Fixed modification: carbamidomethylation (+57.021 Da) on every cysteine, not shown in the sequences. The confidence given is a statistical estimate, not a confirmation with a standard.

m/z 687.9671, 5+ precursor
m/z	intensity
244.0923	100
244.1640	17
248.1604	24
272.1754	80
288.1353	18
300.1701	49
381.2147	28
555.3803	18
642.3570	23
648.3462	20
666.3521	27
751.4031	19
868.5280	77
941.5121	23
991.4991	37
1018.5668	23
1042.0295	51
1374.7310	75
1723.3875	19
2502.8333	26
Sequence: IIKVTGQQWLWTFEHEDGTKEIGQLHLTK (confidence 60%)
Observed mass: 3434.799 Da
Marked peaks: 248.1604 [y2]; 991.4991 [y17++]; 1042.0295 [y18++]; 555.3803 [b5]; 868.5280 [b8]; 666.3521 [b16+++]

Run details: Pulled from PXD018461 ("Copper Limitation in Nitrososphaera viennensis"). The biological material was derived from Nitrososphaera viennensis EN76. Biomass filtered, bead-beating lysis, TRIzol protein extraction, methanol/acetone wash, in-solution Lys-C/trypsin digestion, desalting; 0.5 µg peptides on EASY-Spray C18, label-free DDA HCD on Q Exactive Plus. The sample: strain: EN76; material: cells; treatment: copper limitation (TETA chelator); time: 13 days; extract: TRIzol protein extract. Digested with trypsin. Data were collected on Q Exactive Plus. The software merged each recognised isotope cluster into one peak at charge 1.